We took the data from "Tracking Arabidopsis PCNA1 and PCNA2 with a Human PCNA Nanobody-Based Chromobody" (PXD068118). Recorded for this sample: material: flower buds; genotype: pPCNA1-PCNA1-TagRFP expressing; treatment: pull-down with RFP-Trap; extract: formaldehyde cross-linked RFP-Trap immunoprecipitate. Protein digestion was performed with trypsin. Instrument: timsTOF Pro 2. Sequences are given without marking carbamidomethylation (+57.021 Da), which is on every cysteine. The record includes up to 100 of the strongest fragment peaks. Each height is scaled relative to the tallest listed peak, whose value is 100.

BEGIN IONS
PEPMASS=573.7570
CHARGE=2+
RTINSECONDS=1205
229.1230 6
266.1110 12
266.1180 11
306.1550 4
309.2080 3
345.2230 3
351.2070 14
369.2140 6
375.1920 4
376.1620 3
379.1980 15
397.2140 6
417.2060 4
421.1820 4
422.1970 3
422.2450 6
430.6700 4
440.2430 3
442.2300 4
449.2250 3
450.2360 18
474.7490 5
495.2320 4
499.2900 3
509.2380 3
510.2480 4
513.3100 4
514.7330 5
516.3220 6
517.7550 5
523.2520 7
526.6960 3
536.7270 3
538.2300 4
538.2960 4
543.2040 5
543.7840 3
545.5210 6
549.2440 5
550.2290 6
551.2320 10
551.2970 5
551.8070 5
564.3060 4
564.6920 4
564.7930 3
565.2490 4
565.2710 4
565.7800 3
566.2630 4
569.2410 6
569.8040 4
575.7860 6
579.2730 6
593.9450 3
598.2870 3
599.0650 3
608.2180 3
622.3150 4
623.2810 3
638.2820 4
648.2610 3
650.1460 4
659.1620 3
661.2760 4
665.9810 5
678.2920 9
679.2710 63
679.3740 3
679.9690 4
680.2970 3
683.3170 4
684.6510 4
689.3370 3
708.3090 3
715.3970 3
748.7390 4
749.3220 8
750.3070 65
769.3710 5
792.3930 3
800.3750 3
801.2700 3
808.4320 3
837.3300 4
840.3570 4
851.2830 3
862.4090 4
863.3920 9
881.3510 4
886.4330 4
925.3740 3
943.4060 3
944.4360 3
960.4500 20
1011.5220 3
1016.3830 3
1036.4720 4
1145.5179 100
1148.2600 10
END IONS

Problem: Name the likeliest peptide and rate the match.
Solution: EGPLAEEN[Deamidated]MR
How sure: firm, 98%
Other contenders: -

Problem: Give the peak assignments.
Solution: 266.1110: b3-H2O, 306.1550: y2, 369.2140: a4, 379.1980: b4-H2O, 397.2140: b4, 421.1820: y3, 450.2360: b5-H2O, 509.2380: y9++, 550.2290: y4, 565.2490: prec-NH3++, 579.2730: b6-H2O, 679.2710: y5, 708.3090: b7-H2O, 750.3070: y6, 863.3920: y7, 943.4060: y8-NH3, 960.4500: y8

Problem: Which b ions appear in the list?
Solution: b4.